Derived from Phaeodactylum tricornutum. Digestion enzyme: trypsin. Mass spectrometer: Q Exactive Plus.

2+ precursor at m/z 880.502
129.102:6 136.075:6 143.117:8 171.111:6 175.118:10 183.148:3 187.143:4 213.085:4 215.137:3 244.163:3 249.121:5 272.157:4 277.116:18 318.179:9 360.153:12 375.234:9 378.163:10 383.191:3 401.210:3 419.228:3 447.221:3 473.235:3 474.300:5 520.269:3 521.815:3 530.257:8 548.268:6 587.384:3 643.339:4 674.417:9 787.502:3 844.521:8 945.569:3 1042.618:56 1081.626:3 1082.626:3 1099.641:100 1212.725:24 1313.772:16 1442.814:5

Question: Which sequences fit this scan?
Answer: GIFETLGPTGLSLVSLR
Match probability: 99%
Alternatives: -

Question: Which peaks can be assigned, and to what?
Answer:
1099.641,y_11
1042.618,y_10
1212.725,y_12
277.116,internal-FE
1313.772,y_13
360.153,internal-FET-H2O
378.163,internal-FET
175.118,y_1
674.417,y_6
318.179,b_3
375.234,y_3
530.257,b_5-H2O
844.521,y_8
143.117,a_2
171.111,b_2
548.268,b_5
1442.814,y_14
249.121,internal-FE-CO
474.300,y_4
272.157,internal-TLG
643.339,b_6-H2O
187.143,internal-TL-CO
447.221,b_4
215.137,internal-TL
419.228,a_4
1082.626,y_11-H2O 13C
587.384,y_5
945.569,y_9
787.502,y_7
1081.626,y_11-H2O
521.815,y_10(2+)

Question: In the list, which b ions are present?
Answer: b2, b3, b4 and b5.

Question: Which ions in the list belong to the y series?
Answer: y1, y3, y4, y5, y6, y7, y8, y9, y10, y11, y12, y13 and y14.

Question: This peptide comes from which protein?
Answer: NADH-ubiquinone oxidoreductase chain 5 (nad5, F1DGQ5), residues 592 to 608.